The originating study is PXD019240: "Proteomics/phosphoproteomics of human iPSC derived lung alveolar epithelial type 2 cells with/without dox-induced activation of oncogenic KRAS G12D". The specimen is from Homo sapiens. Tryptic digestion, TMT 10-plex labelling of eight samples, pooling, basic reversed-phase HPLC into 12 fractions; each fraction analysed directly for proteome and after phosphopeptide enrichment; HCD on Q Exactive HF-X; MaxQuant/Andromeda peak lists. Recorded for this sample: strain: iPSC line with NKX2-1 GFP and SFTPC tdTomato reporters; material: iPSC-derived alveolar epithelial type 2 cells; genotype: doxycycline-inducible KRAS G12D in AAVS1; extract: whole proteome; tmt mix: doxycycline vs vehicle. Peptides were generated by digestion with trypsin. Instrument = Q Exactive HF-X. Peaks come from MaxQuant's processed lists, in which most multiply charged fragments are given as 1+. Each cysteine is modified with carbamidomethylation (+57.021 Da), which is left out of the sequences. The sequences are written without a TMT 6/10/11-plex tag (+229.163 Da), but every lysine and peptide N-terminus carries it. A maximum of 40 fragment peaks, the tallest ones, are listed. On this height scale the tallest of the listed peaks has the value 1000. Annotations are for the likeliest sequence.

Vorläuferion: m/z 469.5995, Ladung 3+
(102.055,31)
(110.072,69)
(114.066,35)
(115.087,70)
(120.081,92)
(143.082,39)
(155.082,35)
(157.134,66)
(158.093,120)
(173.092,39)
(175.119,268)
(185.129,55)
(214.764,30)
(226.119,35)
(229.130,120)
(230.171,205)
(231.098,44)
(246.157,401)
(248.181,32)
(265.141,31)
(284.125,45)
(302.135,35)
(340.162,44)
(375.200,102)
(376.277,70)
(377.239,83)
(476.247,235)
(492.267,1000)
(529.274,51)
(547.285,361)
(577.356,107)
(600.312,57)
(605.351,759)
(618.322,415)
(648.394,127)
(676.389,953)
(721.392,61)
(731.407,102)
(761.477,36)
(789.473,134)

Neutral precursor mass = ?
1405.777 Da, i.e. (m/z − 1.00728) × 3.

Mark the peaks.
175.12: y1, 246.16: y2, 375.20: y3, 476.25: y4, 547.29: y5, 618.32: y6, 731.41: y7, 377.24: b1, 492.27: b2, 605.35: b3, 676.39: b4, 789.47: b5, 158.09: y1-NH3, 229.13: y2-NH3, 529.27: y5-H2O, 265.14: y5-H2O²⁺, 600.31: y6-H2O, 577.36: a3, 648.39: a4, 761.48: a5, 115.09: internal AA-CO, 143.08: internal AA, 155.08: internal AT-H2O, 157.13: internal LA-CO, 173.09: internal AT, 185.13: internal LA, 231.10: internal TE, 284.13: internal ATE-H2O, 302.14: internal ATE, 102.06: imm(E), 120.08: imm(F), 230.17: intact tag

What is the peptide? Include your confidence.
FDLALAATEAR
Reliability: 0.99
Lower-ranked matches: nothing close